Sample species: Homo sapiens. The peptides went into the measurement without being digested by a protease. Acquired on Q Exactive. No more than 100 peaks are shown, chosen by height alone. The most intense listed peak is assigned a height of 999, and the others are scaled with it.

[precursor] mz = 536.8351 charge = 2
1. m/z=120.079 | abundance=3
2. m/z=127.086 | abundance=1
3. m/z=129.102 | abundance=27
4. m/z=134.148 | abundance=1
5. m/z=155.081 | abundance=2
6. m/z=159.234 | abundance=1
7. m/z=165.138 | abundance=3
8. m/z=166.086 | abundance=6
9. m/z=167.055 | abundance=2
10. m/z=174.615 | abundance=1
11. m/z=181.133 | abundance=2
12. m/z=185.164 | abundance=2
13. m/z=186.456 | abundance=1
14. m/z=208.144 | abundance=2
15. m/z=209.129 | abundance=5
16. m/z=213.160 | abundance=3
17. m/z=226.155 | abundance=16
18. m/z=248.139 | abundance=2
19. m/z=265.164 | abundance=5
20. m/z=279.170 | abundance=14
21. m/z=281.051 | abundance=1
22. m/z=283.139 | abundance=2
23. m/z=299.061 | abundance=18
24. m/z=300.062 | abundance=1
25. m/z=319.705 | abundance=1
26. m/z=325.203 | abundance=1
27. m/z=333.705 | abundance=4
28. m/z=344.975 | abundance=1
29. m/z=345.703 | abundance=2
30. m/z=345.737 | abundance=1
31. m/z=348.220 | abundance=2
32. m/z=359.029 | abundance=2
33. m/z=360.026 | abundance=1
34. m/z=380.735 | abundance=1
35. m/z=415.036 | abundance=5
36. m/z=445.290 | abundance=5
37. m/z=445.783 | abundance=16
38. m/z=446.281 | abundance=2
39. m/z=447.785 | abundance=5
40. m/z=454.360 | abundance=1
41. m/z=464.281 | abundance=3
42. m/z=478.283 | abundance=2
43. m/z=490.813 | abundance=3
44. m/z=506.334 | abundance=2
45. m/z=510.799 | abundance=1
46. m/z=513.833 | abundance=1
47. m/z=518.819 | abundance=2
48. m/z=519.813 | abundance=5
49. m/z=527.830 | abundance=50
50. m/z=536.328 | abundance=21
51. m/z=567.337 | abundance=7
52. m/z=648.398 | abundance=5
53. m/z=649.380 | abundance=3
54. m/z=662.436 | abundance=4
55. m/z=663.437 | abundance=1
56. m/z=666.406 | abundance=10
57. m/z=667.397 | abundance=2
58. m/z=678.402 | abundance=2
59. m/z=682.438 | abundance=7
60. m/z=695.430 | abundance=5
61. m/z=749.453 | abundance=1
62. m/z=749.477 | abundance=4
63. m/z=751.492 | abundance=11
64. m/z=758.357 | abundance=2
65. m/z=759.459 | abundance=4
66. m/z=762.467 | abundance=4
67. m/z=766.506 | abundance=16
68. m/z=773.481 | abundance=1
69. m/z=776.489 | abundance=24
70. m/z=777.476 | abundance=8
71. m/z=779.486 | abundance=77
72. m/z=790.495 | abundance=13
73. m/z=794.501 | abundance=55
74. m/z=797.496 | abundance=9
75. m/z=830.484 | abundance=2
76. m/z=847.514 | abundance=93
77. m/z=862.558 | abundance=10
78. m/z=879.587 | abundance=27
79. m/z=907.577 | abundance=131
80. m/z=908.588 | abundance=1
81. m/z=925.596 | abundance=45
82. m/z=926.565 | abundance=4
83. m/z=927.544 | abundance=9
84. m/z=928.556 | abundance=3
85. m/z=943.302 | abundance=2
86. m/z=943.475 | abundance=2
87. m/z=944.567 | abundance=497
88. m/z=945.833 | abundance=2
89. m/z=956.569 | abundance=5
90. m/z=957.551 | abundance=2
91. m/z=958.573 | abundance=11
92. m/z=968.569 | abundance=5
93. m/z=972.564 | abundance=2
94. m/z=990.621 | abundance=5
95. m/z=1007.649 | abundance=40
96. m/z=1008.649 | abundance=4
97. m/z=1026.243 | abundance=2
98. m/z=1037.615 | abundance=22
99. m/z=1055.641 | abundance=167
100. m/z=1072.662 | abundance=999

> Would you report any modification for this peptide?
No, nothing to report.

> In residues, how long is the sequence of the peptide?
A total of 9 residues.

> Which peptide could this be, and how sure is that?
1. KPGQRKVLF | 99%

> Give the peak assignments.
m/z 120.079: immonium F
m/z 166.086: y1+
m/z 208.144: b2-H2O+
m/z 209.129: b2-NH3+
m/z 226.155: b2+
m/z 265.164: b3-H2O+
m/z 279.170: y2+
m/z 283.139: int PGQ
m/z 348.220: b6++
m/z 445.290: b8-H2O++
m/z 445.783: b8-NH3++
m/z 446.281: b8-NH3++ 13C
m/z 506.334: y4+
m/z 527.830: precursor-H2O++
m/z 567.337: b5+
m/z 662.436: y5+
m/z 663.437: y5+ 13C
m/z 666.406: int PGQRKV
m/z 678.402: b6-NH3+
m/z 695.430: b6+
m/z 766.506: a7+
m/z 776.489: b7-H2O+
m/z 777.476: b7-NH3+
m/z 790.495: y6+
m/z 794.501: b7+
m/z 830.484: y7-NH3+
m/z 847.514: y7+
m/z 879.587: a8+
m/z 907.577: b8+
m/z 908.588: b8+ 13C
m/z 927.544: y8-NH3+
m/z 944.567: y8+
m/z 1072.662: precursor+

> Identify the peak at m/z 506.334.
The ion at m/z 506.334 is y4+, corresponding to the last 4 residues (KVLF), charge 1+.

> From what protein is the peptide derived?
DNA topoisomerase 2-alpha (TOP2A, P11388), residues 723 to 731; number of other genes with the same peptide: 1.

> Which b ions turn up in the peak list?
b2, b5, b6, b7 and b8.